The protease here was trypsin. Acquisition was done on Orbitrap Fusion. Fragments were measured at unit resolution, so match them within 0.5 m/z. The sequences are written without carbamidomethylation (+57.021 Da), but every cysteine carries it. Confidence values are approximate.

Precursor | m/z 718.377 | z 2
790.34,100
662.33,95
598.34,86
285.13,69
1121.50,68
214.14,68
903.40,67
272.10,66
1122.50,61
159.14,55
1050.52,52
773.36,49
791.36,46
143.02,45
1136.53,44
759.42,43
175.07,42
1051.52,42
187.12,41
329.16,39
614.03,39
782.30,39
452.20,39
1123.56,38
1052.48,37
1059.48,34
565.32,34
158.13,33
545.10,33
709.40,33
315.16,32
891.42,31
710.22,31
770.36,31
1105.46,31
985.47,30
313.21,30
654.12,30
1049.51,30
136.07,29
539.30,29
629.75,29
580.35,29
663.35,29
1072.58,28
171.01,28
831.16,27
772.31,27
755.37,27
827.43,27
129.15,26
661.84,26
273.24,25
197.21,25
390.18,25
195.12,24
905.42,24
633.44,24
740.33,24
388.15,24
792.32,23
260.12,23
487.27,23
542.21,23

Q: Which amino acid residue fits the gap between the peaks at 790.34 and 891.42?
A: The gap amounts to 101.08; the matching residue is threonine (T) at residue mass 101.05.

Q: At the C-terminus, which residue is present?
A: It is lysine (K).

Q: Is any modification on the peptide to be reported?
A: Affirmative: oxidation on M13.

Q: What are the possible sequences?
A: SVISSATQPLTGM(ox)K [confident]

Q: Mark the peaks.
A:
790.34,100 y7
662.33,95 y6
598.34,86 ?
285.13,69 ?
1121.50,68 ?
214.14,68 ?
903.40,67 ?
272.10,66 a3
1122.50,61 ?
159.14,55 a2
1050.52,52 ?
773.36,49 ?
791.36,46 y7 M+1
143.02,45 ?
1136.53,44 y11
759.42,43 ?
175.07,42 ?
1051.52,42 ?
187.12,41 b2
329.16,39 ?
614.03,39 ?
782.30,39 ?
452.20,39 y4
1123.56,38 ?
1052.48,37 ?
1059.48,34 ?
565.32,34 y5
158.13,33 ?
545.10,33 ?
709.40,33 p-H2O 2+
315.16,32 ?
891.42,31 y8
710.22,31 ?
770.36,31 ?
1105.46,31 ?
985.47,30 ?
313.21,30 ?
654.12,30 ?
1049.51,30 y10
136.07,29 ?
539.30,29 ?
629.75,29 ?
580.35,29 ?
663.35,29 y6 M+1
1072.58,28 ?
171.01,28 ?
831.16,27 ?
772.31,27 y7-H2O
755.37,27 ?
827.43,27 ?
129.15,26 y1-H2O
661.84,26 ?
273.24,25 ?
197.21,25 ?
390.18,25 ?
195.12,24 ?
905.42,24 ?
633.44,24 ?
740.33,24 ?
388.15,24 ?
792.32,23 ?
260.12,23 ?
487.27,23 ?
542.21,23 ?

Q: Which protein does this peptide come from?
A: Cell wall hydrolase/autolysin (Tery_4034, Q10XH3), residues 443 to 456.

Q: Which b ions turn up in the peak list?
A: b2.

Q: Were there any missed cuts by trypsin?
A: Missed cleavages: none.